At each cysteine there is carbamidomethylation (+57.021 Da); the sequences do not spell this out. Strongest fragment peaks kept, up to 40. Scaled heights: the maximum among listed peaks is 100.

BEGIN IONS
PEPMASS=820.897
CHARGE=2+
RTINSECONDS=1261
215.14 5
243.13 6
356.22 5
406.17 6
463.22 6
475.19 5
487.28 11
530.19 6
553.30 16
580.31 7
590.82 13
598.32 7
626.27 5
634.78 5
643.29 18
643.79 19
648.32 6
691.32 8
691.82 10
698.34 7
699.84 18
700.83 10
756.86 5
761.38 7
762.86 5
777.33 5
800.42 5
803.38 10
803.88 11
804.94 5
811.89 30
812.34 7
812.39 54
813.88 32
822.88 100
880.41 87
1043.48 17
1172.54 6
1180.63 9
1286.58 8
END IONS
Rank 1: ELINQYPDDYKSR - very likely
Chemical formula: C72H109N19O25
Calculated mass: 1639.7842 Da
Protein match: Gliding motility protein GldO (BB050_00766, A0A1G5KDD9)
Position in protein: 142-154
Measured neutral mass: 1639.779 Da
Peaks accounted for: 553.30 y4, 880.41 y7, 1043.48 y8, 643.29 y10^2, 699.84 y11^2, 243.13 b2, 356.22 b3, 598.32 b5, 761.38 b6, 634.78 y10-NH3^2, 691.32 y11-NH3^2, 580.31 b5-H2O, 215.14 a2, 811.89 precursor-H2O^2, 812.39 precursor-NH3^2, 643.79 y10^2 13C, 691.82 y11-NH3^2 13C

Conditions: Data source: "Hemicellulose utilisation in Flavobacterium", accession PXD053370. organism=Flavobacterium sp. F52. Sample conditions: strain: DSM2064 (UW101); material: whole cells; medium: minimal A medium with xyloglucan. Protein digestion was performed with trypsin. MS/MS acquired on Orbitrap Fusion.